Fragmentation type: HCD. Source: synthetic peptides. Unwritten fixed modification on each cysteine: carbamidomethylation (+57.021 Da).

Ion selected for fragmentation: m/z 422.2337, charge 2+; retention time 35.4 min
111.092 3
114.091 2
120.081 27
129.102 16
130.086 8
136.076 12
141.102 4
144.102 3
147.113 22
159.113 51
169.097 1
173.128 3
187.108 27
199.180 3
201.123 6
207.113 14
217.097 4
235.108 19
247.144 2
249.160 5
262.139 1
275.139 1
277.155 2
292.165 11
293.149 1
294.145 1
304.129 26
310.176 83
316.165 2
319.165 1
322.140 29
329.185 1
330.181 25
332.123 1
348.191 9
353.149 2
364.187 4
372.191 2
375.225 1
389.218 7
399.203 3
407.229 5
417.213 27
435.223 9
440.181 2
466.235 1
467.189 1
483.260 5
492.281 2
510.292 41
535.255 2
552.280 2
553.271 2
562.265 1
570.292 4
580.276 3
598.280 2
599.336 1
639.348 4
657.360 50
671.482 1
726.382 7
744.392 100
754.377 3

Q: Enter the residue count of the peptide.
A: The peptide has 7 residues.

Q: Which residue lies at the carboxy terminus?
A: Lysine [K].

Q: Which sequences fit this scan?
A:
* VSFSLYK - 0.99

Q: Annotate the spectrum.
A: 120.081 -> imm F, 129.102 -> y1-H2O, 130.086 -> y1-NH3, 136.076 -> imm Y, 147.113 -> y1, 159.113 -> a2, 169.097 -> b2-H2O, 173.128 -> internal SL-CO, 187.108 -> b2, 201.123 -> internal SL, 207.113 -> internal SF-CO, 217.097 -> internal SF-H2O, 235.108 -> internal SF, 249.160 -> internal LY-CO, 277.155 -> internal LY, 292.165 -> y2-H2O, 293.149 -> y2-NH3, 304.129 -> internal SFS-H2O, 310.176 -> y2, 316.165 -> b3-H2O, 322.140 -> internal SFS, 329.185 -> y5(2+), 330.181 -> internal FSL-H2O, 348.191 -> internal FSL, 364.187 -> y6-NH3(2+), 435.223 -> internal SFSL, 492.281 -> y4-H2O, 510.292 -> y4, 639.348 -> y5-H2O, 657.360 -> y5, 726.382 -> y6-H2O, 744.392 -> y6

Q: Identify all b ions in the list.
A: b2.

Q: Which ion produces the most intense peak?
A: m/z 744.392 = y6; the last 6 residues (SFSLYK), charge 1+.

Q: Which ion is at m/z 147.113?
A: The annotation at m/z 147.113 is y1, which stands for the last residue (K), charge 1+.

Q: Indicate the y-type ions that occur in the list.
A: y1, y2, y4, y5 and y6.